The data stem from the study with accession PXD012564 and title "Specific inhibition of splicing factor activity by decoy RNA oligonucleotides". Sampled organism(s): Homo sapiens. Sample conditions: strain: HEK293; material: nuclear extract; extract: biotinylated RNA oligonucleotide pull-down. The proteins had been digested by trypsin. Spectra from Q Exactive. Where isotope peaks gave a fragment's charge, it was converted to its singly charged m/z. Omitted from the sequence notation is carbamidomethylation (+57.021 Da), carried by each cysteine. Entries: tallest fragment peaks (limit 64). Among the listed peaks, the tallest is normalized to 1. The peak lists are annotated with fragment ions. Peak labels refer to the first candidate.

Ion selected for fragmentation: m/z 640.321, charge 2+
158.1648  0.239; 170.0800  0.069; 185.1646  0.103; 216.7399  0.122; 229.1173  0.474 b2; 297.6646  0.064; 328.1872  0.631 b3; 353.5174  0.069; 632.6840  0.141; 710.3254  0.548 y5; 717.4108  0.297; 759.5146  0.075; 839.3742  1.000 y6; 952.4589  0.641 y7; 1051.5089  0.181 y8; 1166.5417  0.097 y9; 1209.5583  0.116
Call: LDVLEDIFCR, probability 99%
Modified residues: only the fixed ones | Formula: C56H90N14O18S | Monoisotopic mass: 1278.6278 Da | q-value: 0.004 | Protein: RNA-binding protein 45 (RBM45, Q8IUH3) | Protein's organism: Homo sapiens | Observed mass: 1278.627 Da | Cleavage: one end was not made by the enzyme